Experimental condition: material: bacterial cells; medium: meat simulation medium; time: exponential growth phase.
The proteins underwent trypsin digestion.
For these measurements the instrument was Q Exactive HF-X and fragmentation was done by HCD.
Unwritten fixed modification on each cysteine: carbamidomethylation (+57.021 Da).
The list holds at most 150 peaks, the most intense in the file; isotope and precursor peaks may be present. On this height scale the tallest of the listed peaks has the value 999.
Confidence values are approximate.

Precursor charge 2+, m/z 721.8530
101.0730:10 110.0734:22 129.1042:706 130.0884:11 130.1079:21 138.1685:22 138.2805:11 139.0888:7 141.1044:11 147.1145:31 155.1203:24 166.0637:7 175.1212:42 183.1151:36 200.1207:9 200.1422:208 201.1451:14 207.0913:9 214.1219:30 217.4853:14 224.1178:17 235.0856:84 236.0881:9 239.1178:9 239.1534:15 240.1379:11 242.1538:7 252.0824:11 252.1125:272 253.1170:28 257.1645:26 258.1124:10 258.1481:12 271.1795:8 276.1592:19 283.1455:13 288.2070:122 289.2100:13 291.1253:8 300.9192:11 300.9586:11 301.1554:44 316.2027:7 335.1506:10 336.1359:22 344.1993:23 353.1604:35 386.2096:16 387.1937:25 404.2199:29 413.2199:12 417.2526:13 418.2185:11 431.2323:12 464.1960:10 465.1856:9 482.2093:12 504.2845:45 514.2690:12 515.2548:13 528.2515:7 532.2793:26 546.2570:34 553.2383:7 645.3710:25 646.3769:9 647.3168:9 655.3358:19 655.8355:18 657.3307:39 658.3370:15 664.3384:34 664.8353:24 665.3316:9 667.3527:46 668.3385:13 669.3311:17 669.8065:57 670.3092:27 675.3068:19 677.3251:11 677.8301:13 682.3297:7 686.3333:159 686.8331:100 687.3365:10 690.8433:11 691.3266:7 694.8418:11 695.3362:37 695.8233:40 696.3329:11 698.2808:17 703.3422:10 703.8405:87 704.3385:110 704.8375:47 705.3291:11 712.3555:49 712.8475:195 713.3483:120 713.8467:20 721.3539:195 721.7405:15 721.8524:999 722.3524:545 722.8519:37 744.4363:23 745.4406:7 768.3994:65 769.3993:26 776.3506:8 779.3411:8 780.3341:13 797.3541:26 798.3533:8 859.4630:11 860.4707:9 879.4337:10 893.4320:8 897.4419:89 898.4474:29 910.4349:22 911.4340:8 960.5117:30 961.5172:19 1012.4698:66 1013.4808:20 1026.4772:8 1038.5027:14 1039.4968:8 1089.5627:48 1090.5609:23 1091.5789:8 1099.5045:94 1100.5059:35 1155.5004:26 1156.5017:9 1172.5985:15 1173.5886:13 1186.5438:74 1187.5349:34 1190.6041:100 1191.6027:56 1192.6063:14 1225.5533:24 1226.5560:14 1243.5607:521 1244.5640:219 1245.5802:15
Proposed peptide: AKGSSDETYSELR
Match probability: 99%
Runners-up: n/a
PTMs: none
Formula: C59H95N17O25
Theoretical neutral mass: 1441.6685 Da
Mass error: +15.9 ppm
Intensity explained: 56%
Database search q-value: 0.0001
Measured neutral mass: 1441.691 Da
Peak assignments: 721.8524 -> parent^2+; 722.3524 -> parent^2+ isotope; 1243.5607 -> y11; 1244.5640 -> y11 isotope; 200.1422 -> b2; 712.8475 -> parent-H2O^2+; 686.3333 -> y12^2+; 288.2070 -> y2; 713.3483 -> parent-H2O^2+ isotope; 686.8331 -> y12^2+ isotope; 1099.5045 -> y9; 897.4419 -> y7; 1186.5438 -> y10; 1012.4698 -> y8; 768.3994 -> y6; 667.3527 -> y5; 504.2845 -> y4; 175.1212 -> y1; 722.8519 -> parent^2+ 2nd isotope; 183.1151 -> b2-NH3; 1100.5059 -> y9 isotope; 546.2570 -> b6; 898.4474 -> y7 isotope; 769.3993 -> y6 isotope; 257.1645 -> b3; 1155.5004 -> b11; 1225.5533 -> y11-H2O; 344.1993 -> b4; 713.8467 -> parent-H2O^2+ 2nd isotope; 1013.4808 -> y8 isotope; 675.3068 -> b7; 239.1534 -> b3-H2O; 201.1451 -> b2 isotope; 1226.5560 -> y11-H2O isotope; 417.2526 -> y3; 289.2100 -> y2 isotope; 677.8301 -> y12-H2O^2+ isotope; 413.2199 -> b5-H2O; 431.2323 -> b5; 240.1379 -> b3-NH3; 677.3251 -> y12-H2O^2+; 879.4337 -> y7-H2O; 687.3365 -> y12^2+ 2nd isotope; 1156.5017 -> b11 isotope; 271.1795 -> y2-NH3; 776.3506 -> b8; 316.2027 -> a4; 528.2515 -> b6-H2O
Another precursor seems to contribute: NHTETDVLQQEK, charge 2, m/z 721.36; its peaks: 147.1145 -> y1; 252.1125 -> b2; 276.1592 -> y2; 353.1604 -> b3; 404.2199 -> y3; 482.2093 -> b4; 532.2793 -> y4; 698.2808 -> b6; 744.4363 -> y6; 797.3541 -> b7; 859.4630 -> y7; 910.4349 -> b8; 960.5117 -> y8; 1038.5027 -> b9; 1089.5627 -> y9; 1190.6041 -> y10